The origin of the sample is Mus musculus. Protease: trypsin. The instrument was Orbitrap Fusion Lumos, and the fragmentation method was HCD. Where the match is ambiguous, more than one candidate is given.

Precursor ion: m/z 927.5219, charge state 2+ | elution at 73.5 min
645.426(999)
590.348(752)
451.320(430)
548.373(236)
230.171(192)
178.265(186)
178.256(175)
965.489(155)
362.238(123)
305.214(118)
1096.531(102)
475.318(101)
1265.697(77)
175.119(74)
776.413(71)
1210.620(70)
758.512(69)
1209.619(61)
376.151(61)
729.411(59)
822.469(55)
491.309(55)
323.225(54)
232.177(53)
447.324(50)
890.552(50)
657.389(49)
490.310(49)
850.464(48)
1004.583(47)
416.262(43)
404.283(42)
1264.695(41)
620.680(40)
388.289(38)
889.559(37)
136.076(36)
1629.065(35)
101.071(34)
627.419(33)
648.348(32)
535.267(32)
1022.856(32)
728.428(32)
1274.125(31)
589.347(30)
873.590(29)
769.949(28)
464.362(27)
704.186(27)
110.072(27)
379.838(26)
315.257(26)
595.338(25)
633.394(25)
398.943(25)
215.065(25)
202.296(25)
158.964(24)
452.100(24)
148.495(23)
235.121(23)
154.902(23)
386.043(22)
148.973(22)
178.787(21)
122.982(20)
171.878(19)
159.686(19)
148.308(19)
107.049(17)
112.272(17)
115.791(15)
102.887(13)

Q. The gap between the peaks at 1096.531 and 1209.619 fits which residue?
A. With a residue mass of 113.084, leucine or isoleucine (L/I) matches the gap of 113.088.

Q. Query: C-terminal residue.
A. Lysine, symbol K.

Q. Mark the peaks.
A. {"y3+": 645.426, "b3+": 590.348, "y1+": 451.320, "y2+": 548.373, "b6+": 965.489, "b1+": 362.238, "whole tag": 305.214, "b7+": 1096.531, "b2+": 475.318, "b8+ 13C": 1210.620, "y4+": 758.512, "b8+": 1209.619, "internal DPY": 376.151, "a5+": 822.469, "a2+": 447.324, "b5+": 850.464, "y6+": 1004.583, "y8+": 1264.695, "y5+": 889.559, "imm. Y": 136.076, "y3-H2O+": 627.419}

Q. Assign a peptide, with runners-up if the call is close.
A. [+304.2071]-GLDPYN[+0.9840]MLPPK[+304.2071]
How sure: near certain, 99%
Other possibilities: none